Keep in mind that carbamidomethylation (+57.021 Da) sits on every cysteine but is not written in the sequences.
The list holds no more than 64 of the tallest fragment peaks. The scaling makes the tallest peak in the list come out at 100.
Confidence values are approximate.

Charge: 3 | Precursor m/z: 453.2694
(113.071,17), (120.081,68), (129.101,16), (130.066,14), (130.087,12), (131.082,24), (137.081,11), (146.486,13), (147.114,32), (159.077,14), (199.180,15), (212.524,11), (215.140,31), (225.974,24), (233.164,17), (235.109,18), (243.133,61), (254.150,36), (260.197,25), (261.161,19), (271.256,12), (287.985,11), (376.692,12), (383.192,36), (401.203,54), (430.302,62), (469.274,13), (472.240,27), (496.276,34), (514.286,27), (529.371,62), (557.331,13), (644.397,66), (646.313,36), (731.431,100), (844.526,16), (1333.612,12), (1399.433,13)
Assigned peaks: 129.101 y1-H2O | 130.087 y1-NH3 | 131.082 a2 | 147.114 y1 | 159.077 b2 | 215.140 internal TI | 243.133 internal IE | 254.150 b3-H2O | 260.197 y2 | 383.192 b4-H2O | 401.203 b4 | 430.302 y4 | 496.276 b5-H2O | 514.286 b5 | 529.371 y5 | 644.397 y6 | 731.431 y7
Likeliest peptide: GTIEILSDVGLIK (prob. 99%)
Molecular formula: C61H108N14O20
Residues the ladder does not order: G1-T2, I3-E4, G10-L11

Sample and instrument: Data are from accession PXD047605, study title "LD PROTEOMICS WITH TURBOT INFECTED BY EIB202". The sample analysed here came from Scophthalmus maximus. Sample details: material: liver lipid droplets; time: 48 hours post-injection; treatment: PBS injection (control). Peptides were generated by digestion with trypsin. How were the spectra acquired? On Q Exactive HF, using HCD.